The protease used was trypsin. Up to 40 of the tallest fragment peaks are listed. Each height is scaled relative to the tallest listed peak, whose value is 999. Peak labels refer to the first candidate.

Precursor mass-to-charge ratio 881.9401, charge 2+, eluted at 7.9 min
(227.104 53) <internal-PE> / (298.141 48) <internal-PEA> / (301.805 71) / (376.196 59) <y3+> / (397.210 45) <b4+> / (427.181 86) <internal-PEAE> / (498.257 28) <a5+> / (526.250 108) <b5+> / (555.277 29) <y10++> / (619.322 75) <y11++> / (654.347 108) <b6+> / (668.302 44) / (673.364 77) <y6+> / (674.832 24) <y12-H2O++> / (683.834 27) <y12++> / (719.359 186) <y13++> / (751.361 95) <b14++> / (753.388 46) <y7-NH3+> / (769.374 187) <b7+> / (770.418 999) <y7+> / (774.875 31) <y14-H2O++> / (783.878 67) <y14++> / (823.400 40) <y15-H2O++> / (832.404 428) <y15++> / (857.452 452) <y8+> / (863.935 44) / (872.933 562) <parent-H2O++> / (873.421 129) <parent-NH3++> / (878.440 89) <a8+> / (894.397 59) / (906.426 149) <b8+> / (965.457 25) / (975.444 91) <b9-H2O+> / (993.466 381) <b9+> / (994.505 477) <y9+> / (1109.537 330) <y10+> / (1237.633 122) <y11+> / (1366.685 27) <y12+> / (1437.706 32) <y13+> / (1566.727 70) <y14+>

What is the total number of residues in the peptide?
Length: 16 residues.

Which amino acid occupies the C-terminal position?
That is arginine (R).

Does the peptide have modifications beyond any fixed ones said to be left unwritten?
No, none to report.

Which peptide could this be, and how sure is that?
VPEAEKDHSPPTVNSR - very strong

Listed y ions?
y3, y6, y7, y8, y9, y10, y11, y12, y13, y14 and y15.